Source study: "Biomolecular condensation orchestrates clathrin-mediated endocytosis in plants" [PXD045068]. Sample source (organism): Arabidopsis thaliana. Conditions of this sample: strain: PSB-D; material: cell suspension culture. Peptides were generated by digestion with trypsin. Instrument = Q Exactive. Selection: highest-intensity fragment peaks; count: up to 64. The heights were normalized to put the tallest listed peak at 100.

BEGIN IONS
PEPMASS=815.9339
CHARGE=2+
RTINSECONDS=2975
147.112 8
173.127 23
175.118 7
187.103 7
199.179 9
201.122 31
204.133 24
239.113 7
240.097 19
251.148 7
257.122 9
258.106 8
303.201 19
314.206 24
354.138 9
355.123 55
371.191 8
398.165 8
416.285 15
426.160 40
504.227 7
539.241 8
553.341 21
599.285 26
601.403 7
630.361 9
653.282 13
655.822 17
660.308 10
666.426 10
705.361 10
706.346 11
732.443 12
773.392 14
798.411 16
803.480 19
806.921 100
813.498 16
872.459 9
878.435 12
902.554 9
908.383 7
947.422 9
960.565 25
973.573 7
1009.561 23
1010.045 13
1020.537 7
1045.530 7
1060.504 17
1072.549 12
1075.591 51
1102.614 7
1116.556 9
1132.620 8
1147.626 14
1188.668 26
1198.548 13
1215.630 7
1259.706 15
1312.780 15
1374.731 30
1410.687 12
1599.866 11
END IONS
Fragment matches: {"y(1)": 147.11, "y(2)": 204.13, "b(2)-H2O": 239.11, "b(2)-NH3": 240.10, "int LH": 251.15, "b(2)": 257.12, "y(3)": 303.20, "b(3)-H2O": 354.14, "b(3)-NH3": 355.12, "y(4)": 416.29, "b(4)-NH3": 426.16, "b(5)-NH3": 539.24, "y(5)": 553.34, "b(10)-H2O(2+)": 599.29, "y(11)(2+)": 630.36, "b(6)-H2O": 653.28, "b(11)-H2O(2+)": 655.82, "y(6)": 666.43, "b(12)-H2O(2+)": 705.36, "precursor-H2O(2+)": 806.92, "y(7)": 813.50, "b(8)-H2O": 947.42, "y(8)": 960.57, "b(9)-H2O": 1060.50, "y(9)": 1075.59, "y(10)": 1188.67, "b(10)-NH3": 1198.55, "y(11)": 1259.71, "y(12)": 1374.73, "b(12)-NH3": 1410.69}
Candidates:
1. QQDALDFFLHLVGK	very high, 99%
Chemical formula: C76H115N19O21 | Theoretical neutral mass: 1629.8515 Da | Precursor mass error: +1.1 ppm | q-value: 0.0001 | Order taken from the database: none
Likely co-fragmented peptide: TVLIPIAHGTEPLEAVAMITVLR (3+), giving y(1) 175.12, b(2) 201.12, b(3) 314.21, y(5) 601.40, y(6) 732.44, y(7) 803.48, y(15) 1599.87